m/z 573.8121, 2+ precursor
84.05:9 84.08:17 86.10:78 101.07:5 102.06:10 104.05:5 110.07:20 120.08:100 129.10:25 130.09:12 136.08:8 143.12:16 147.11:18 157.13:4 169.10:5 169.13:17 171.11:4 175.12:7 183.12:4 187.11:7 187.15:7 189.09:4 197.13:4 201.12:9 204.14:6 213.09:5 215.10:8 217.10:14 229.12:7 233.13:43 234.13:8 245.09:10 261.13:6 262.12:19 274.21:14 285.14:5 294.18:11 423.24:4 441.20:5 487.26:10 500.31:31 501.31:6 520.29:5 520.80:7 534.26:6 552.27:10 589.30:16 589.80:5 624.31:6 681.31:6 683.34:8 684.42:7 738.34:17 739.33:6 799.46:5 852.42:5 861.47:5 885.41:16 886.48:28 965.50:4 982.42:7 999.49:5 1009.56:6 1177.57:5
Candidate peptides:
1) M[Oxidation]ISDAIPE[Methyl]LK (possible, 50%)
Measured neutral mass: 1145.610 Da
Ions assigned: 147.11 [y1] | 500.31 [y4] | 684.42 [y6] | 799.46 [y7] | 886.48 [y8] | 261.13 [b2] | 129.10 [y1-H2O] | 130.09 [y1-NH3] | 197.13 [b2-CH4SO] | 233.13 [a2] | 84.08 [immonium K-NH3] | 86.10 [immonium L/I] | 104.05 [immonium M]

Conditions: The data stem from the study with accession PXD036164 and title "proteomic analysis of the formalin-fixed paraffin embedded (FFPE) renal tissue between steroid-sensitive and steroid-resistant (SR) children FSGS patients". The sample was sourced from Homo sapiens. Sample conditions: material: kidney biopsy, formalin-fixed paraffin-embedded; clinical group: focal segmental glomerulosclerosis (children). The protease here was trypsin. Run on Q Exactive HF, fragmented with HCD.